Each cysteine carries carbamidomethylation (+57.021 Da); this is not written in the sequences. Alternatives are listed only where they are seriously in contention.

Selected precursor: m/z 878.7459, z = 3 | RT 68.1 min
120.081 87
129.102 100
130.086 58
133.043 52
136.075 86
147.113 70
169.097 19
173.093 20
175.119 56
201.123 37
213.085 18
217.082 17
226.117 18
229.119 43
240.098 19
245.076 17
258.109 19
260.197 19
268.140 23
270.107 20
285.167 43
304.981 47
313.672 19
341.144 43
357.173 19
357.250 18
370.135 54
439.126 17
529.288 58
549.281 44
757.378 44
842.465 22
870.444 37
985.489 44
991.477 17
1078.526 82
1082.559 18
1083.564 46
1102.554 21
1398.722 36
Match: QRPFPMIDENNDVSEEALSSDIK
P(correct): 0.90
Modifications: none
Explained intensity: 46%
Bond coverage: 10 of 22
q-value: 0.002
Neutral mass: 2633.216 Da
Stretches of unproven order: Q1-R2, P3-F4, I7-D8, E9-V13, E15-L18, S19-D21
Ion assignments:
147.113 → y1
260.197 → y2
549.281 → y5
991.477 → y9
1078.526 → y10
285.167 → b2
529.288 → b4
313.672 → b5²⁺
757.378 → b6
985.489 → b8
129.102 → y1-H2O
130.086 → y1-NH3
268.140 → b2-NH3
120.081 → immonium F

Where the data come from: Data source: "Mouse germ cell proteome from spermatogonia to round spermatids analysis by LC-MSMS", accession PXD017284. The sample was sourced from Mus musculus. Experimental condition: material: male germ cells; fraction: fraction 1. Digestion was done with trypsin. Mass spectrometer Q Exactive HF, fragmentation HCD.